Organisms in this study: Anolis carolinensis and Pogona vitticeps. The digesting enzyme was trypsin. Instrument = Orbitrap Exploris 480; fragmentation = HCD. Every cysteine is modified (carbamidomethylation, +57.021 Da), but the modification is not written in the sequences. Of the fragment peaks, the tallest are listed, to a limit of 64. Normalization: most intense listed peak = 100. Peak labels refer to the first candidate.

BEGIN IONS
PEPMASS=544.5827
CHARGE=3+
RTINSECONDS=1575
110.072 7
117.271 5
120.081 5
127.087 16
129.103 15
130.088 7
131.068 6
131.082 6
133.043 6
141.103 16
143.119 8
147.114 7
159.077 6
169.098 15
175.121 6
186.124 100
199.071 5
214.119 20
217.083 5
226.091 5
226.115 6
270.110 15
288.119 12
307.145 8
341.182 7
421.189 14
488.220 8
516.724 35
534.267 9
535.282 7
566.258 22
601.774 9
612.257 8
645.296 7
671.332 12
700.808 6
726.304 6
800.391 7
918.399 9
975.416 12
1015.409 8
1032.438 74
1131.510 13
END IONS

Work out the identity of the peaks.
m/z 147.114: y1 +K
m/z 307.145: y2 +C
m/z 421.189: y3 +N
m/z 534.267: y4 +L
m/z 671.332: y5 +H
m/z 918.399: y7 +SC
m/z 975.416: y8 +G
m/z 1032.438: y9 +G
m/z 516.724: y9^2+
m/z 1131.510: y10 +V
m/z 566.258: y10^2+
m/z 601.774: y11^2+ +A
m/z 645.296: y12^2+ +S
m/z 214.119: b2 +NV
m/z 129.103: y1-H2O
m/z 130.088: y1-NH3
m/z 1015.409: y9-NH3
m/z 700.808: y13-H2O^2+
m/z 186.124: a2
m/z 131.082: int. SA-CO
m/z 159.077: int. SA
m/z 199.071: int. ES-H2O
m/z 217.083: int. ES
m/z 270.110: int. ESA-H2O
m/z 288.119: int. ESA
m/z 110.072: imm H
m/z 133.043: imm C(cam)

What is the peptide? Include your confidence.
NVESAVGGSCHLNCK (99%)

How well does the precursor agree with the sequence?
m/z (calc) = 544.5803; error = +4.3 ppm.

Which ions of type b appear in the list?
b2.

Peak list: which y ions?
y1, y2, y3, y4, y5, y7, y8, y9, y10, y11 and y12.